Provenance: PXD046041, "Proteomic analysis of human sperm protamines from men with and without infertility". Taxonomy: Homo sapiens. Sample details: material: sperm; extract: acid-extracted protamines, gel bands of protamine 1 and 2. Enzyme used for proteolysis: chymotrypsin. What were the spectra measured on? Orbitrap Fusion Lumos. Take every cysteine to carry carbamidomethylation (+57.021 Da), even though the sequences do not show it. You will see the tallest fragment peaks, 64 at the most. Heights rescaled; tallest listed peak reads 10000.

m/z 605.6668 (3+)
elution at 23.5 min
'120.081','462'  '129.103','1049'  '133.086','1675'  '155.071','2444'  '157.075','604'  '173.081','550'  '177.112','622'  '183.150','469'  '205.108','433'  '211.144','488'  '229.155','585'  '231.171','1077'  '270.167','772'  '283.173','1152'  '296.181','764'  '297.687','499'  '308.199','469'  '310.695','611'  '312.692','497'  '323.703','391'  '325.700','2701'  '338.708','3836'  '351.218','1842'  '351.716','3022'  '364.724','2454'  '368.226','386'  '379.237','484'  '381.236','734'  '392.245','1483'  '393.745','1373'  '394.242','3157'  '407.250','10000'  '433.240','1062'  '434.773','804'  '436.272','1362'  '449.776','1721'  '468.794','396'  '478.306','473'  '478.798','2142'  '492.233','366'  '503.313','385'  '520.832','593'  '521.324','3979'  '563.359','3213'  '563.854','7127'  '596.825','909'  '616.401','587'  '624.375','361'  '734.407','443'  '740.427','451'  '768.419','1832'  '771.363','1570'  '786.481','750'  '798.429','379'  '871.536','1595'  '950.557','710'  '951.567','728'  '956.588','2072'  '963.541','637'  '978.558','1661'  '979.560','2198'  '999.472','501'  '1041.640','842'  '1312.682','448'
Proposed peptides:
* AIRGDEELDSLIKATIA	70%
* something else	30%
Assigned peaks: y5 (503.31), y6 (616.40), b7 (771.36), b9 (999.47), b12 (1312.68)